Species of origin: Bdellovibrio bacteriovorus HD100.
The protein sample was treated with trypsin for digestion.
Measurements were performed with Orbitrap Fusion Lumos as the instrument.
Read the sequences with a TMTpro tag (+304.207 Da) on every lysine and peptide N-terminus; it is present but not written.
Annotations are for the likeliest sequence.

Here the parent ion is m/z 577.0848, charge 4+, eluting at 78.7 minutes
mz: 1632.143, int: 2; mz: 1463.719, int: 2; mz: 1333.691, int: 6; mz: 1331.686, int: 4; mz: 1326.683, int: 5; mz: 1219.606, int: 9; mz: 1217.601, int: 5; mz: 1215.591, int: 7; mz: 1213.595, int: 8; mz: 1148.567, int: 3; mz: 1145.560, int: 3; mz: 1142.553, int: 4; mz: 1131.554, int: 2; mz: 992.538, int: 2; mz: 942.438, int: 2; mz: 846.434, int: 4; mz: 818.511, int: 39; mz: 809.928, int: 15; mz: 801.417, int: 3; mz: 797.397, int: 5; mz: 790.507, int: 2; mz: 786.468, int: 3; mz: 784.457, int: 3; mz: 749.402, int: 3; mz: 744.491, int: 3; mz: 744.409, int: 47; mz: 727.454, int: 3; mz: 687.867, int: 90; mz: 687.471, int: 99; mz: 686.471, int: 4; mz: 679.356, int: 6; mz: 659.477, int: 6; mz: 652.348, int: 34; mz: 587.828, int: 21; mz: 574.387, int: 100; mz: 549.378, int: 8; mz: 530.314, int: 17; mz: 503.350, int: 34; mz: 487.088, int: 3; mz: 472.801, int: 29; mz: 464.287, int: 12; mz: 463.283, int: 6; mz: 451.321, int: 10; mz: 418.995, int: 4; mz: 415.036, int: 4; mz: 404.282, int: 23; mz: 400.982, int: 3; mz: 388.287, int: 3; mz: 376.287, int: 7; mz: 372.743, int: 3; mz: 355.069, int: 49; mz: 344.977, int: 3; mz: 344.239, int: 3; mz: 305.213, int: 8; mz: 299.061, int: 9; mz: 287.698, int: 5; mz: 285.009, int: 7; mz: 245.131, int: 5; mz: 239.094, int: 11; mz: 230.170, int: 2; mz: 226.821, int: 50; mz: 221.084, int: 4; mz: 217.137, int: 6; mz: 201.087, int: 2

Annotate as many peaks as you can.
ion	m/z
y1 +K	451.32
y3(2+) +HR	372.74
y5(2+) +SI	472.80
y6(2+) +D	530.31
y7(2+) +D	587.83
y8(2+) +E	652.35
y9(2+) +A	687.87
y10(2+) +L	744.41
y11(2+) +M	809.93
b1 +V	404.28
b2 +V	503.35
b3 +A	574.39
b4 +L	687.47
b5 +M	818.51
y3-NH3	727.45
y5-NH3(2+)	464.29
y9-NH3(2+)	679.36
y11-NH3(2+)	801.42
a1	376.29
a4	659.48
int. AE	201.09
int. LM-CO	217.14
int. LM	245.13
tag ion	305.21

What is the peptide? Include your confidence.
  VVALMLAEDDSIHRK - 0.99

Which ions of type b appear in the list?
b1, b2, b3, b4 and b5.